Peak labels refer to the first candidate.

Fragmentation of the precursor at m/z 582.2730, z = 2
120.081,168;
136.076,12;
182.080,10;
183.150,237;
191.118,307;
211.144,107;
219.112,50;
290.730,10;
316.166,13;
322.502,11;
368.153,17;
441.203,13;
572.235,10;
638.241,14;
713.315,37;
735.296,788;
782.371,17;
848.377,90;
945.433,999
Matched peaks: {"y8": 945.43, "y6": 735.30, "a2": 191.12, "internal PL-CO": 183.15, "imm. F": 120.08, "internal PL": 211.14, "y7": 848.38, "b2": 219.11, "y5": 638.24, "b3": 316.17, "imm. Y": 136.08, "y1": 182.08}
What it could be:
1. AFPLPGFETY + a sodium ion in place of a proton (+21.982 Da) (site open) (prob. 0.90)
Source protein: Serine hydroxymethyltransferase (LOC113491873, A0A7E5V9B9)
Position in protein: 507-516
Precursor neutral mass: 1162.531 Da

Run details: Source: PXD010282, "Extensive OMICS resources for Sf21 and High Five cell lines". The study's record names Spodoptera frugiperda and Trichoplusia ni. Sample details: strain: High Five; material: cells; extract: tryptic peptides, high pH reversed-phase prefractionated; method: MaxQuant Andromeda peak list, HCD FTMS. Proteins were subjected to digestion with trypsin. Multiply charged fragments may be listed at their singly charged m/z, since the data were charge-deconvoluted.